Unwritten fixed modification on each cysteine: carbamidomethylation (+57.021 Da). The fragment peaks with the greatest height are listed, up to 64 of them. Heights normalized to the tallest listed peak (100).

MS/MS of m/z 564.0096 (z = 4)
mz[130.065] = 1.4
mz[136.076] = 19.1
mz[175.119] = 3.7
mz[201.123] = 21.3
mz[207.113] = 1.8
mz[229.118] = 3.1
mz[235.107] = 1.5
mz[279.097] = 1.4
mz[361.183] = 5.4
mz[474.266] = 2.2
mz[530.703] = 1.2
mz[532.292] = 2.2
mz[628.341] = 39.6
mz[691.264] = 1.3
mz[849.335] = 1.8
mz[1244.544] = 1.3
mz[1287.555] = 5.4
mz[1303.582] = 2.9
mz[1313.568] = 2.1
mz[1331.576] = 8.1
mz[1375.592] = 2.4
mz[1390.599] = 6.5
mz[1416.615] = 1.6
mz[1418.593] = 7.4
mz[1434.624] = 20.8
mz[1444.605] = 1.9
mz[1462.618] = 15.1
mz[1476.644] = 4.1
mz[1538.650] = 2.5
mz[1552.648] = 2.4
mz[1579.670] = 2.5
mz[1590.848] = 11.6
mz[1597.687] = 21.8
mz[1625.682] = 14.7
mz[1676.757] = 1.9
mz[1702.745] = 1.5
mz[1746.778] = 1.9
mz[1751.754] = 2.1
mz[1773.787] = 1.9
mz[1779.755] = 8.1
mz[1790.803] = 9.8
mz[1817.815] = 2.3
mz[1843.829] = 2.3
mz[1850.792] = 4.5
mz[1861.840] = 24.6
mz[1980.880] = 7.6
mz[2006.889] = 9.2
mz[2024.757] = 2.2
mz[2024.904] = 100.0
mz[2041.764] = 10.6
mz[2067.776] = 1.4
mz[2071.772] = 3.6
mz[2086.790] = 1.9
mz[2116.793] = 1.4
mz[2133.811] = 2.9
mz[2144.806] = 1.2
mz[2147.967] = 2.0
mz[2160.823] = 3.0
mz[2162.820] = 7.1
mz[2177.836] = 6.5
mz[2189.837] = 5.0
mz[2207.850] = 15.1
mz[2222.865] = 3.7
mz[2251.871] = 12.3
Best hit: no peptide assigned

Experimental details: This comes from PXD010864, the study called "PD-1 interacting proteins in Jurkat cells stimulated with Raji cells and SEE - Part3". In terms of species, the sample is from Homo sapiens. Recorded for this sample: strain: Jurkat T cells with Raji B cells; material: cell lysate; extract: Strep-Tactin affinity purification of PD-1 complexes. Proteins were proteolysed with trypsin. The instrument used was Orbitrap Fusion Lumos. The software merged each recognised isotope cluster into one peak at charge 1.